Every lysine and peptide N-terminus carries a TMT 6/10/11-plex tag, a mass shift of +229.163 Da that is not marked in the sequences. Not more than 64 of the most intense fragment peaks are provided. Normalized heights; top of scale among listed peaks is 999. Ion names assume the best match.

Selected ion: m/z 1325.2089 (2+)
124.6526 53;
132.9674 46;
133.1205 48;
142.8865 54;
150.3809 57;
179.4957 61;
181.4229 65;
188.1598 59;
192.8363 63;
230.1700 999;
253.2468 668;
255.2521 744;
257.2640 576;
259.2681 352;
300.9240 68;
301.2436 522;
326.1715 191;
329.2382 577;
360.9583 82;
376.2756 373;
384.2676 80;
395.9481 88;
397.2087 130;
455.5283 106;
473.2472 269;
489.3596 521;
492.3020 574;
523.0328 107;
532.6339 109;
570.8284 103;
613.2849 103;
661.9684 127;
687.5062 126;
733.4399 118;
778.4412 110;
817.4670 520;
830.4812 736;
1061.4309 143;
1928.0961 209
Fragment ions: 230.1700 is cleaved tag; 301.2436 is a1; 326.1715 is int PLD; 329.2382 is b1; 376.2756 is y1; 397.2087 is int PLDA; 489.3596 is y2; 492.3020 is b2; 817.4670 is b5; 830.4812 is y5
Rank 1: VYPLDAVFDNLEDVPEDIK
Confidence: fairly confident
PTMs: only the fixed ones | Calculated monoisotopic mass: 2648.3991 Da | Precursor mass error: +1.6 ppm | Matched intensity: 52% | Bond coverage: 6 of 18 | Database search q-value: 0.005 | Order taken from the database: P3-D5, A6-V14, P15-D17

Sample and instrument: Species sampled: Lathyrus oleraceus subsp. oleraceus. Conditions of this sample: material: seed protein isolate. Proteins were proteolysed with trypsin. What were the spectra measured on? Q Exactive.